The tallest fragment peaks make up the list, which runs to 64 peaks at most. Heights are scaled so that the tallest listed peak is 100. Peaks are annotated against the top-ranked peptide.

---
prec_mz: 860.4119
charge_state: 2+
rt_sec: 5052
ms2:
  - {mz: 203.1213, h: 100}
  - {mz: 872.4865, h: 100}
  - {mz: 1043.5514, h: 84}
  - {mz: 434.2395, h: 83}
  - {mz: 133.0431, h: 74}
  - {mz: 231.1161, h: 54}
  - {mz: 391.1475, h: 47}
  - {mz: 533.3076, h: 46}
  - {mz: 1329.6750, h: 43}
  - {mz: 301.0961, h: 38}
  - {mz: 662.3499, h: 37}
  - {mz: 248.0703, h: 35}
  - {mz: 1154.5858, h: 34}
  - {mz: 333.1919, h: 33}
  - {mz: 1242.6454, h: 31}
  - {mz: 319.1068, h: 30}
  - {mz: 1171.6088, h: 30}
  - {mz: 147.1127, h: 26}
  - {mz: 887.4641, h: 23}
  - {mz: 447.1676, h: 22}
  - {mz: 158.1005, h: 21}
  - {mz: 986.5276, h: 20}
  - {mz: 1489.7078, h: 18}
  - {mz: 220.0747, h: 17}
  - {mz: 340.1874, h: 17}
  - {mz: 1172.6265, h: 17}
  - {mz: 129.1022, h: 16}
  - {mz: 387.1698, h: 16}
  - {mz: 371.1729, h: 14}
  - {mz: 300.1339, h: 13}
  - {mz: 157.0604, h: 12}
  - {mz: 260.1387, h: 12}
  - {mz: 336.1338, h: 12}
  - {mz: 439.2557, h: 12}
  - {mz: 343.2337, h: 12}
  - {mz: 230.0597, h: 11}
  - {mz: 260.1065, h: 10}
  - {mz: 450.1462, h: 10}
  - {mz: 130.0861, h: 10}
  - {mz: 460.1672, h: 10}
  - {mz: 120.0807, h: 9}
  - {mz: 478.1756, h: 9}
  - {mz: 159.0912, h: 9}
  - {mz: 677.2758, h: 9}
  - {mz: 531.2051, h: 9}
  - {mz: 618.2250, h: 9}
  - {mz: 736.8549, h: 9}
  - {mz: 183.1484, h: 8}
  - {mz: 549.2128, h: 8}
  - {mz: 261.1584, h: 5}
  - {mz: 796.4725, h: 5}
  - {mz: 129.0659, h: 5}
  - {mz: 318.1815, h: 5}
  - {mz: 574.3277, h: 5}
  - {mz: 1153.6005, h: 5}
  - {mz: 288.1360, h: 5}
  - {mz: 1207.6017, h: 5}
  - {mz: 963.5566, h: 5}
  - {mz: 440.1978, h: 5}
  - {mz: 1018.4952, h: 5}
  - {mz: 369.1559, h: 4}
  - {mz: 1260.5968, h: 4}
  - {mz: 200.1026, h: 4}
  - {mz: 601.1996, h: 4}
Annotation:
147.1127 y(1) +K
333.1919 y(2) +W
434.2395 y(3) +T
533.3076 y(4) +V
662.3499 y(5) +E
872.4865 y(7) +PI
986.5276 y(8) +N
1043.5514 y(9) +G
1171.6088 y(10) +Q
1242.6454 y(11) +A
1329.6750 y(12) +S
1489.7078 y(13) +C(cam)
231.1161 b(2) +MV
391.1475 b(3) +C(cam)
478.1756 b(4) +S
549.2128 b(5) +A
677.2758 b(6) +Q
129.1022 y(1)-H2O
130.0861 y(1)-NH3
1153.6005 y(10)-H2O
1154.5858 y(10)-NH3
460.1672 b(4)-H2O
531.2051 b(5)-H2O
203.1213 a(2)
200.1026 int. AQ
220.0747 int. C(cam)S-CO
230.0597 int. C(cam)S-H2O
248.0703 int. C(cam)S
260.1065 int. VC(cam)
260.1387 int. TW-CO
288.1360 int. TW
301.0961 int. C(cam)SA-H2O
319.1068 int. C(cam)SA
340.1874 int. PIE
439.2557 int. PIEV
447.1676 int. C(cam)SAQ
133.0431 imm(C(cam))
159.0912 imm(W)
Matches:
  MVC(cam)SAQGNPIEVTWK [99%]
Modifications: carbamidomethylation on C3
Elemental formula: C74H118N20O23S2
Share of listed intensity explained: 83%
Backbone bonds with an ion: 12 of 14
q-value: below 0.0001
Protein match: Ig-like domain-containing protein (NEMVEDRAFT_v1g246645, A7SPS4)
Position in protein: 269-283
Taxon: Nematostella vectensis
Measured neutral mass: 1718.809 Da
Residues whose order the peaks leave open: M1-V2, P9-I10

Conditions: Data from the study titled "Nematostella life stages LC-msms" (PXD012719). The sample was sourced from Nematostella vectensis. Proteins were proteolysed with trypsin. These are HCD spectra acquired on Q Exactive.